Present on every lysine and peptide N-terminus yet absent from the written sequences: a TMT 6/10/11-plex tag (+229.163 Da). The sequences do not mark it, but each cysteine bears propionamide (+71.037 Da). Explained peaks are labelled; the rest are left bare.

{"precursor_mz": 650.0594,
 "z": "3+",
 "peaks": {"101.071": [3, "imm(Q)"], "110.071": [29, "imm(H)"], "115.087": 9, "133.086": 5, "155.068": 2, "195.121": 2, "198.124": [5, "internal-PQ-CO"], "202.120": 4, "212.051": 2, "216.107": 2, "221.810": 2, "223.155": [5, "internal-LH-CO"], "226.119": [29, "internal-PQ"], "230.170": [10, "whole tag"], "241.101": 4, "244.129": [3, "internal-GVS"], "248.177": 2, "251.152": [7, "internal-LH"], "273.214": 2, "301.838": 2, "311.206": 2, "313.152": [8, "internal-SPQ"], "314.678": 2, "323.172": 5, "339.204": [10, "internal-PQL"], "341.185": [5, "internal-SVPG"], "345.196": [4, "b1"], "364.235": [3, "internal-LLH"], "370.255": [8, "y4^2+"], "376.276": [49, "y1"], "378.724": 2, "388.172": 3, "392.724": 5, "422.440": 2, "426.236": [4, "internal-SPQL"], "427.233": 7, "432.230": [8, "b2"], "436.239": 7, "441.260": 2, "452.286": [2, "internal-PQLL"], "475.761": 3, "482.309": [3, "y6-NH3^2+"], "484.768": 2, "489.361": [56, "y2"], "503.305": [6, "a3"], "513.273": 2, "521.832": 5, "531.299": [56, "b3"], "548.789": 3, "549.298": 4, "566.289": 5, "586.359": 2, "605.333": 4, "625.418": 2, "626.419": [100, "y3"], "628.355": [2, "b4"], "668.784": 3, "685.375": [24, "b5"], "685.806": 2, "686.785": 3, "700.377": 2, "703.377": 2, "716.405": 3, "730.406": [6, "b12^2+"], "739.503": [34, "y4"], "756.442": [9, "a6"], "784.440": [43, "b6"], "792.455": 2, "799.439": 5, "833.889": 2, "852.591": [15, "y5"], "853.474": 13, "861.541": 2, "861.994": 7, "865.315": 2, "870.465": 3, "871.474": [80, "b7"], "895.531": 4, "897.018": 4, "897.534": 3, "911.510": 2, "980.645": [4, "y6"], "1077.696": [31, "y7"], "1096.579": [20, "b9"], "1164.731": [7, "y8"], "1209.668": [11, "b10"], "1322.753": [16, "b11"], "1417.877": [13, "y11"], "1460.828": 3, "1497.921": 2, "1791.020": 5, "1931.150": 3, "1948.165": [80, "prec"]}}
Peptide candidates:
* DSVPGVSPQLLHIK [99%]
Modified residues: only the fixed ones
Elemental formula: C83[13C]8H152N20[15N]2O24
Calculated mass: 1947.1559 Da
Matched intensity: 81%
Bond coverage: 13 of 13
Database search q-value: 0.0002
Protein's organism: Mus musculus
Order not fixed by the main ion series: none

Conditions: The analysed material came from Mus musculus. The peptides come from proteins digested with trypsin. Recorded on LTQ Orbitrap Velos. Processing: isotope clusters collapsed and converted to charge 1; other peaks left as measured.